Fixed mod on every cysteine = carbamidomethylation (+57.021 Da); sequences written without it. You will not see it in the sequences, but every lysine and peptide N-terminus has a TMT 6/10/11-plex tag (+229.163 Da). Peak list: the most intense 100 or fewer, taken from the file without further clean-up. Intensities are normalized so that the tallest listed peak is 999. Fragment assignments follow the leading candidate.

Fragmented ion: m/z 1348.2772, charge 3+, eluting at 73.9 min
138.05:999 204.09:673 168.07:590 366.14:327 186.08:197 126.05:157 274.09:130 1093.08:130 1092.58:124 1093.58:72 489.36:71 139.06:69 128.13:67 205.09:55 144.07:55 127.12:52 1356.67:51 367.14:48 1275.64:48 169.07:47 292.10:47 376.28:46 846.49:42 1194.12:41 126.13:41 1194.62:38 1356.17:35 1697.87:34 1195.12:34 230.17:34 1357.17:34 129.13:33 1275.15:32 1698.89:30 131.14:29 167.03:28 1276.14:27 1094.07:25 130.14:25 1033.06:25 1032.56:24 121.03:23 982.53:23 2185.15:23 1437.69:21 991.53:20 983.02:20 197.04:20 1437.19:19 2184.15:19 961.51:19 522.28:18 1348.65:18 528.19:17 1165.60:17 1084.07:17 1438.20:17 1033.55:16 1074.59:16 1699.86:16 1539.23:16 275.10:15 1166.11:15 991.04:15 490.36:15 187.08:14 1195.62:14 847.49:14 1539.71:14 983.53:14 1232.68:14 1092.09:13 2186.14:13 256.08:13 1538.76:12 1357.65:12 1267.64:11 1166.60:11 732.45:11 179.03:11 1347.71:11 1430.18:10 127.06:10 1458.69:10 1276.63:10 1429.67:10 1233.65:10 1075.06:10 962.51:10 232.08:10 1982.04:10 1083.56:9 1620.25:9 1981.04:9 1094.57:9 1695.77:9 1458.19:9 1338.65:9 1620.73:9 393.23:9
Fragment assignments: none
Hits: no confident match

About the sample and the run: Sample species: Canis lupus. Recorded for this sample: material: serum. Proteolysis: trypsin. The instrument was Q Exactive.